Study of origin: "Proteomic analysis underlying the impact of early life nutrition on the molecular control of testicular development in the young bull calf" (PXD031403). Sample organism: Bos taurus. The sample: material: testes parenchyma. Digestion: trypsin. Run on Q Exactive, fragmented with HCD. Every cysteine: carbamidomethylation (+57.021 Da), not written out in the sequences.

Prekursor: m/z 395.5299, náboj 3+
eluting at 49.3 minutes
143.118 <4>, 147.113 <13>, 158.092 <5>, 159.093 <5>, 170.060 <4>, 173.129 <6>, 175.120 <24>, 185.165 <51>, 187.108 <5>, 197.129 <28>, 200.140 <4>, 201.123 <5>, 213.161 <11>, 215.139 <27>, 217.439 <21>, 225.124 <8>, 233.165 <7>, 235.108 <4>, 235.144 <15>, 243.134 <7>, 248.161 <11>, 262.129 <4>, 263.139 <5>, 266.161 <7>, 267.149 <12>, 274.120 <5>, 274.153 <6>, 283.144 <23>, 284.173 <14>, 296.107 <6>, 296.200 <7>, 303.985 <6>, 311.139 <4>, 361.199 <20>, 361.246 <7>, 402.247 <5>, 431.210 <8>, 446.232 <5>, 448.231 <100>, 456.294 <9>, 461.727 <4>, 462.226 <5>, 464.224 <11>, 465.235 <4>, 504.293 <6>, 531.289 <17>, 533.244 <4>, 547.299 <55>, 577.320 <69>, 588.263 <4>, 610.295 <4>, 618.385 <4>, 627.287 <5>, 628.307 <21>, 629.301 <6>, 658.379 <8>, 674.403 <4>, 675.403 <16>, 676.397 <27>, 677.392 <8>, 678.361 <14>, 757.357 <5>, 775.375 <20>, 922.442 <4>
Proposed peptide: VYFFTQDHK - fairly high, 85%
Monoisotopic mass: 1183.5662 Da | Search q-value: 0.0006 | Protein match: Protein phosphatase 1A (PPM1A, O62829) | Taxon: Bos taurus | Measured neutral mass: 1183.568 Da | Order not fixed by the main ion series: V1-Y2, T5-D7
Fragment annotation: 147.113 y1, 235.144 a2, 263.139 b2, 266.161 y2-H2O, 267.149 y2-NH3, 284.173 y2, 461.727 y7^2+, 610.295 y5-H2O, 628.307 y5, 757.357 y6-H2O, 775.375 y6, 922.442 y7